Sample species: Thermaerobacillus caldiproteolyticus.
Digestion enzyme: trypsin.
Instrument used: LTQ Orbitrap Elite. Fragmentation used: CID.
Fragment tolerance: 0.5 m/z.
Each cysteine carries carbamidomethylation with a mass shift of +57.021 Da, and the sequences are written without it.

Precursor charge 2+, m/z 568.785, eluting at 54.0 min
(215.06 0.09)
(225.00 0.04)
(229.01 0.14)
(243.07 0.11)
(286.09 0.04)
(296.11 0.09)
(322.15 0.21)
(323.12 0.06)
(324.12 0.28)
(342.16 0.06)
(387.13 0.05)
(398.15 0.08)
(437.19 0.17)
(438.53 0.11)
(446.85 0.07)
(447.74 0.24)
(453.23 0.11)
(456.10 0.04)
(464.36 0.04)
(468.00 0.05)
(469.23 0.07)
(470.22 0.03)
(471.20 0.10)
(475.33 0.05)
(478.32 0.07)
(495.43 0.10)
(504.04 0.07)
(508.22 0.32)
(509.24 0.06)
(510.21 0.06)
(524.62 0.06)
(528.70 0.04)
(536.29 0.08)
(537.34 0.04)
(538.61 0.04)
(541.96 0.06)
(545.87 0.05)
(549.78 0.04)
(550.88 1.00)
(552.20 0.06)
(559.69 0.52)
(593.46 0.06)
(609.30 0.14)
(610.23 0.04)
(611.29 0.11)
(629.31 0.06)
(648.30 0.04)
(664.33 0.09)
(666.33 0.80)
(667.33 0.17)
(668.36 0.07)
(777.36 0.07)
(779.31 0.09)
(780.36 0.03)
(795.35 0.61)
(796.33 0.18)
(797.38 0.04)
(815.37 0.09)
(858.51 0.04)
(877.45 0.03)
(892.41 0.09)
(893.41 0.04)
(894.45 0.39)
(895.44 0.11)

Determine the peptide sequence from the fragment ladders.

Converting the precursor at m/z 568.785 (2+) to neutral mass gives 1135.555 Da.

Reading from the C-terminal end, the y series starts at water plus a proton (19.018):
y2 322.15: +303.13 = a gap consistent with F + R, or M(+15.99) + R
y3 437.19: +115.04 = D
y4 508.22: +71.03 = A
y5 609.30: +101.08 = T
y6 666.33: +57.03 = G
y7 795.35: +129.02 = E
y8 894.45: +99.10 = V
MH+ minus the last y ion: 242.11 = a gap consistent with E + L/I, or K/Q + N

b ladder (N-terminus first), start = proton (1.007):
b2 243.07: +242.06 = a gap consistent with E + L/I, or K/Q + N
b3 342.16: +99.09 = V
b4 471.20: +129.04 = E
b6 629.31: +158.11 = a gap consistent with A + S, or G + T
b? 815.37: +186.06 = a gap consistent with W, or A + D, or E + G, or S + V
The last b ion falls 303.18 short of MH+ minus water, which corresponds to a gap consistent with F + R, or M(+15.99) + R

These singly charged ions give only part of the sequence: <gap 242.06>VEGTAD<gap 303.13>.

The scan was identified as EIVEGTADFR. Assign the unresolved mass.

The gap of 242.06 is EI, calculated 242.127.
The gap of 303.13 is FR, calculated 303.170.
Whole peptide: calculated 1135.551 Da, measured 1135.555.

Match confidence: confident, 99%
Fragment annotation:
mz,ion
215.06,a2
243.07,b2
296.11,y5-H2O(2+)
322.15,y2
324.12,b3-H2O
342.16,b3
398.15,y7(2+)
437.19,y3
447.74,y8(2+)
453.23,b4-H2O
471.20,b4
495.43,y9-H2O(2+)
508.22,y4
509.24,y4 13C
559.69,p-H2O(2+)
609.30,y5
610.23,y5 13C
611.29,b6-H2O
629.31,b6
648.30,y6-H2O
666.33,y6
667.33,y6 13C
777.36,y7-H2O
795.35,y7
796.33,y7 13C
815.37,b8
877.45,y8-NH3
894.45,y8
895.44,y8 13C